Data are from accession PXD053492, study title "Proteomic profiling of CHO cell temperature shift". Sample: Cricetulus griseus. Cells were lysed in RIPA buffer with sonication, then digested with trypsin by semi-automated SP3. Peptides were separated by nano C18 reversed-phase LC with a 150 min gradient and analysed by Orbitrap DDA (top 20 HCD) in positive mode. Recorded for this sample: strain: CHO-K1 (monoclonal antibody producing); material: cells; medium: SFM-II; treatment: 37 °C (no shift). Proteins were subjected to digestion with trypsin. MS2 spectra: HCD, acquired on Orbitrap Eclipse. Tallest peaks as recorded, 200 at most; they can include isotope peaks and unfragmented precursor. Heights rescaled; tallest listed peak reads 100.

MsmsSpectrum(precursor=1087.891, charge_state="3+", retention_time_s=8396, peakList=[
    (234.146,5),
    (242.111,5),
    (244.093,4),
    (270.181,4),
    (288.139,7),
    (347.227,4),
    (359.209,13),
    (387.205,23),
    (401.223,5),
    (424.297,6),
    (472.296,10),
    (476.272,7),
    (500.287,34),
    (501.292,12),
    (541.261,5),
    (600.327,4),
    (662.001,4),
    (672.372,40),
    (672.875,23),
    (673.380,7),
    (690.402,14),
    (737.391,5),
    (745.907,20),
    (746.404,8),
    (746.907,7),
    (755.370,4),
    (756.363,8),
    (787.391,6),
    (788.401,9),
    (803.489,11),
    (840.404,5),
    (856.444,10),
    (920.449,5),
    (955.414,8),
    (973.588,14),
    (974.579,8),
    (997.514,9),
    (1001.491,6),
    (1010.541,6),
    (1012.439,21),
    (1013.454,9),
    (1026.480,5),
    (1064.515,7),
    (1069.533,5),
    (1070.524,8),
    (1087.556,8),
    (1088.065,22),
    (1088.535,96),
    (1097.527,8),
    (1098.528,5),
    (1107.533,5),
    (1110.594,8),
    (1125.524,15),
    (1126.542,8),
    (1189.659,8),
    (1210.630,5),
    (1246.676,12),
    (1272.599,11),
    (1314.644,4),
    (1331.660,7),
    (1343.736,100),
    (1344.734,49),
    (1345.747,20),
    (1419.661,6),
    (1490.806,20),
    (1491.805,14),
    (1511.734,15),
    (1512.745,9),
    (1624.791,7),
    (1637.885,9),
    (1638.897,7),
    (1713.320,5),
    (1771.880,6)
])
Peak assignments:
y2 234.146
y3 347.227
y4 476.272
y6 690.402
y7 803.489
y9 973.588
y11 1189.659
y12 1246.676
y13 1343.736
y13++ 672.372
y14 1490.806
y14++ 745.907
y15 1637.885
b3 288.139
b4 387.205
b5 500.287
b8 856.444
b11 1097.527
b12 1210.630
b15 1511.734
b16 1624.791
b17 1771.880
y14-NH3++ 737.391
a4 359.209
a5 472.296
int(SGP) 242.111
int(GVI) 270.181
int(PGSEGI) 541.261
b5 13C 501.292
y13++ 13C 672.875
y13++ 13C2 673.380
y14++ 13C 746.404
y14++ 13C2 746.907
b11 13C 1098.528
y13 13C 1344.734
y13 13C2 1345.747
y14 13C 1491.805
b15 13C 1512.745
y15 13C 1638.897
Hits:
  MVGVIPC(cam)VSGPLEDGLFFPGSEGIITLELSK (near certain, 99%)
Mods: carbamidomethylation on C7
Monoisotopic mass: 3260.6713 Da
Share of listed intensity explained: 63%
Neutral mass: 3260.651 Da